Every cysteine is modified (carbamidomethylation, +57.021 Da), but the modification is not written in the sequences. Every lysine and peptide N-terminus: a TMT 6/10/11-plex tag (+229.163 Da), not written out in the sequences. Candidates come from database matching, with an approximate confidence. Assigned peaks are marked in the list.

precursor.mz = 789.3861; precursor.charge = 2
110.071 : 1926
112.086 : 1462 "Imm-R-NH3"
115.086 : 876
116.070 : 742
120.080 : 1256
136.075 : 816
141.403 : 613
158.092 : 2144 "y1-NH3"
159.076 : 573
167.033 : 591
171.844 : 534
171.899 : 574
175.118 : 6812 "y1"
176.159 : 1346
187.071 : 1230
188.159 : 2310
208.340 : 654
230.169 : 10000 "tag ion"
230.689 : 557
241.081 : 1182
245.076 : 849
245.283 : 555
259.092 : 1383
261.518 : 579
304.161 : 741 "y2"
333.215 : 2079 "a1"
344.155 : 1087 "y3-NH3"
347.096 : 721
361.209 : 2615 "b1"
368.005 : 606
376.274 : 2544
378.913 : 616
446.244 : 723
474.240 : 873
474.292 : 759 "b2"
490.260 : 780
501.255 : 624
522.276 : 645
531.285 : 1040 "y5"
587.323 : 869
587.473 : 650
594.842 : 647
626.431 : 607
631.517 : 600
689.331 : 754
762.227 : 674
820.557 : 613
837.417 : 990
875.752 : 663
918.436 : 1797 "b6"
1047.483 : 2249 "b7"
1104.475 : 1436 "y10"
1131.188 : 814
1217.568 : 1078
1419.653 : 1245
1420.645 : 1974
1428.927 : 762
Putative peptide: MLGEEEEAVGER
Estimated probability: 99%
Modified residues: only the fixed ones; Formula: C62[13C]4H109N16[15N]O25S; Matched intensity: 46%; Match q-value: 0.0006; Species: Homo sapiens; Neutral mass: 1576.758 Da

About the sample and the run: The biological material was derived from Homo sapiens. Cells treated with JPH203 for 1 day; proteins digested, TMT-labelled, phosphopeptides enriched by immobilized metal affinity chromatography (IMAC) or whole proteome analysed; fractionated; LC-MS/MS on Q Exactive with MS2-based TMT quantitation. Conditions of this sample: strain: KKU-100; material: biliary tract cancer cells; extract: whole proteome. Digested with trypsin. Instrument for these spectra: Q Exactive.